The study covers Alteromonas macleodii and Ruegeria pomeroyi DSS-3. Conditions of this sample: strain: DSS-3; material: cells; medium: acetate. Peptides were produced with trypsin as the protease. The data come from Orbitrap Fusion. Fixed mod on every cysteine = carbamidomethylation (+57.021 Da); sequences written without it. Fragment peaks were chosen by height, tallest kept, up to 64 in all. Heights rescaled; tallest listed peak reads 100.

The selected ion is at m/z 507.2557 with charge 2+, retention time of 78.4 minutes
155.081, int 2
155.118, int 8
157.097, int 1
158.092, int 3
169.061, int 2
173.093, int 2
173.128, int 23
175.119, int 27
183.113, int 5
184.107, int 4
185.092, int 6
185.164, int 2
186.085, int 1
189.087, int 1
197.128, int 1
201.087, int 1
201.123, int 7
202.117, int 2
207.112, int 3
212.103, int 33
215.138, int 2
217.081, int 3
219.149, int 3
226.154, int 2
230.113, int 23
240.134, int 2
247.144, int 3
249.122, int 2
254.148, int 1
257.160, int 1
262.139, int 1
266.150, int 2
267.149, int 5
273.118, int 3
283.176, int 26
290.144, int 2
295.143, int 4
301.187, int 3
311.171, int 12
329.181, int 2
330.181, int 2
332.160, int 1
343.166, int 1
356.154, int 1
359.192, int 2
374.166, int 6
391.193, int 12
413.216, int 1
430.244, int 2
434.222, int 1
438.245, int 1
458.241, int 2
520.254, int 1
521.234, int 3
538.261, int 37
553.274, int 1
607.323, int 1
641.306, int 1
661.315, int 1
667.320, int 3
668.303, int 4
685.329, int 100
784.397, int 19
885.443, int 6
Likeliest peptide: GATVFFTDR (prob. 99%)
Modifications: none | Chemical formula: C46H68N12O14 | Calculated mass: 1012.4978 Da | Intensity explained: 81% | Organism: Ruegeria pomeroyi | Precursor neutral mass: 1012.497 Da | Order not fixed by the main ion series: G1-A2
Labelled peaks:
y1	175.119
y2	290.144
y3	391.193
y4	538.261
y5	685.329
y5^2	343.166
y6	784.397
y7	885.443
b3	230.113
b4	329.181
y1-NH3	158.092
y2-NH3	273.118
y3-NH3	374.166
y4-H2O	520.254
y4-NH3	521.234
y5-H2O	667.320
y5-NH3	668.303
y7-H2O^2	434.222
b3-H2O	212.103
b4-H2O	311.171
b5-H2O	458.241
a3	202.117
a4	301.187
int AT-H2O	155.081
int AT	173.093
int TV-CO	173.128
int TV-H2O	183.113
int TD-CO	189.087
int TV	201.123
int TD	217.081
int VF-CO	219.149
int VF	247.144
int FT	249.122
int FF-CO	267.149
int FF	295.143